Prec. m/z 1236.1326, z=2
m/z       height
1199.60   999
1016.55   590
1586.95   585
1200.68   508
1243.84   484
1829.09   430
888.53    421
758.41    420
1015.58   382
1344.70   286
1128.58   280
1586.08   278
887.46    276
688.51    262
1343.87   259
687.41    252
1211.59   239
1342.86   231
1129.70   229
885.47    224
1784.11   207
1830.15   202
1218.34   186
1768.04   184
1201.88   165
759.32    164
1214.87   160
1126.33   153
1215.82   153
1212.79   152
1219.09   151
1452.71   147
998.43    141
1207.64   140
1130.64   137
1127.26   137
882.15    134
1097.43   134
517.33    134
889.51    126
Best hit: VEESVVNQGWITLQ(+0.98)EAGINLDR
Estimated confidence: 50%
Could also be: VEESVVNQGWITLQEAGIN(+0.98)LDR, probability 20%; VEESVVN(+0.98)QGWITLQEAGINLDR, probability 5%
Neutral mass: 2470.251 Da
Fragment assignments under the best match: y4 = 517.33; y6 = 687.41; y7 = 758.41; y8 = 887.46; y9 = 1016.55; y12 = 1343.87; y14 = 1586.95; y16 = 1829.09; b8 = 885.47; b10 = 1128.58; b12 = 1342.86; y9-H2O = 998.43; b16-NH3 = 1768.04; y7 iso1 = 759.32; y16 iso1 = 1830.15

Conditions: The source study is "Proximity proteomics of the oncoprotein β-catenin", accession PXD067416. Derived from Homo sapiens. Sample details: strain: HEK293T; material: cells, streptavidin pull-down of biotinylated proteins; genotype: BioID-CTNNB1 fusion, transient; treatment: biotin; dose: 50 µM biotin; time: 18 h biotin labelling; medium: DMEM with 10% fetal bovine serum. Digest: trypsin. The spectra come from LTQ Orbitrap Velos, and fragmentation was by CID. The fragment scans are low resolution (about ±0.5 m/z).